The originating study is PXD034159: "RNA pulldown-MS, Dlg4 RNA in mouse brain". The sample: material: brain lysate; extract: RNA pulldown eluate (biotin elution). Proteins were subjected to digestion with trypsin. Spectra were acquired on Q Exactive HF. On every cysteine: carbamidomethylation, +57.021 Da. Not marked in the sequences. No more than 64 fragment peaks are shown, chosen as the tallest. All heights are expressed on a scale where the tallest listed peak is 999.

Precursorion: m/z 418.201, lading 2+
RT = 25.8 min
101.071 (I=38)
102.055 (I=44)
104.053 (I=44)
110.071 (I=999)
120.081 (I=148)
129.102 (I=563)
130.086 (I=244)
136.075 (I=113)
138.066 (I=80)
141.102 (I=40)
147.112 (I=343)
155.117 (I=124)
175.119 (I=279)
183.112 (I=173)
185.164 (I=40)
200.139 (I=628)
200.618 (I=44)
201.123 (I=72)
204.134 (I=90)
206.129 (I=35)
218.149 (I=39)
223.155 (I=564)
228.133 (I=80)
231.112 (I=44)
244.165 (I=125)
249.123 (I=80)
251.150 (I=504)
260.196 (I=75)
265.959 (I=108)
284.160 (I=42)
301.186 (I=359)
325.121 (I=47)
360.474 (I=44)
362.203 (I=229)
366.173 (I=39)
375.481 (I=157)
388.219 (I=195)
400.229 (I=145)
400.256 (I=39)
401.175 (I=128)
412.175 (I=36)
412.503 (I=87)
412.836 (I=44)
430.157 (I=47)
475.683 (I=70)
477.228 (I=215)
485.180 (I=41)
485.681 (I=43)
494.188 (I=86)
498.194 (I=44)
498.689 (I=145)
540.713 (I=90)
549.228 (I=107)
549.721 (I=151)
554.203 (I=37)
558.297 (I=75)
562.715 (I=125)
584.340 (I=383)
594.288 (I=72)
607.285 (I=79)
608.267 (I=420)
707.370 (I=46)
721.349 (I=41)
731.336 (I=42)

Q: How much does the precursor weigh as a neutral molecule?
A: 834.387 Da. Working: subtract the proton mass 1.00728 from the m/z, then multiply by 2.

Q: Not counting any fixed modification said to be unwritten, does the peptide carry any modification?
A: Yes. Present: deamidation on N4.

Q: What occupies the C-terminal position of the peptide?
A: Lysine, K.

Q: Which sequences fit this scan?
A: NLMN[+0.9840]SGAK (confidence 0.99)

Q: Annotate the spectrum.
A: imm M = 104.053, y1-H2O = 129.102, y1-NH3 = 130.086, y1 = 147.112, a2 = 200.139, y2-NH3 = 201.123, y2 = 218.149, b2 = 228.133, y4 = 362.203, y5 = 477.228, y6 = 608.267, y7 = 721.349

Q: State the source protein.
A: Unconventional myosin-Va (Myo5a, Q99104), residues 1732 to 1739.

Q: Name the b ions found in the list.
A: b2.

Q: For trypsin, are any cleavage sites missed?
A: Count: 0.